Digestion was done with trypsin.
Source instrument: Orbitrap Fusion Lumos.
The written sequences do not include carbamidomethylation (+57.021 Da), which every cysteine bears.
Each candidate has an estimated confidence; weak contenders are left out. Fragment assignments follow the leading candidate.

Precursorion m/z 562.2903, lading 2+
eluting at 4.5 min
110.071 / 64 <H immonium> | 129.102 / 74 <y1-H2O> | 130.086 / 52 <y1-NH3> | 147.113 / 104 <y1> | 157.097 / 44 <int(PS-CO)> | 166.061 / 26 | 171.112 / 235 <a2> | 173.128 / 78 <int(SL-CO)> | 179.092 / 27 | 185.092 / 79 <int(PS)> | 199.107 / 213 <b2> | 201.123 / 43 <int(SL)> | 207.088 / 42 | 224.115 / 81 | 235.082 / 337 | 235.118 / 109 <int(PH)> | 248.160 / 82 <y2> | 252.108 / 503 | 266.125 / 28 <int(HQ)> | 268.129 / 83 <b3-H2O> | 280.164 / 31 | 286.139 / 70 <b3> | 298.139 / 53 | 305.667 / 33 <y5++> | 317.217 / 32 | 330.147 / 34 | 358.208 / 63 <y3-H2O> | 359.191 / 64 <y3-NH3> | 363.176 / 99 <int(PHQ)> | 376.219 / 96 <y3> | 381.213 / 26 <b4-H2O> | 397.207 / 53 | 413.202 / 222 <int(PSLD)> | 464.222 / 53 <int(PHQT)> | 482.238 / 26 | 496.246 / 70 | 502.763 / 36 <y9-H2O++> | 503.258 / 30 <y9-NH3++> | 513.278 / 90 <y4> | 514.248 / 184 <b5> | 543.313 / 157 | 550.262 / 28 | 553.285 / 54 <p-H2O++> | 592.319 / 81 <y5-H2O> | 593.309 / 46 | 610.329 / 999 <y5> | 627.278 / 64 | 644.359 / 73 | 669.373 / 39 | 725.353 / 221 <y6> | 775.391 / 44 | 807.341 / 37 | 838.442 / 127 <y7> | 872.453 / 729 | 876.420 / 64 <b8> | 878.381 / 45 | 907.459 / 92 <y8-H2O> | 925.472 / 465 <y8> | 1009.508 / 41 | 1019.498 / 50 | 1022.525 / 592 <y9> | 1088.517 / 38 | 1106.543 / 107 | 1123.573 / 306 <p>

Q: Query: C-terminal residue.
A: Lysine [K].

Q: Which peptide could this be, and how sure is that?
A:
1) TPSLDPHQTK	99%

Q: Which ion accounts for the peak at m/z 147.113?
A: The peak at m/z 147.113 is the ion y1, which here means the last residue (K), charge 1+.

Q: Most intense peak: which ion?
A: The ion y5 accounts for m/z 610.329: the last 5 residues (PHQTK), charge 1+.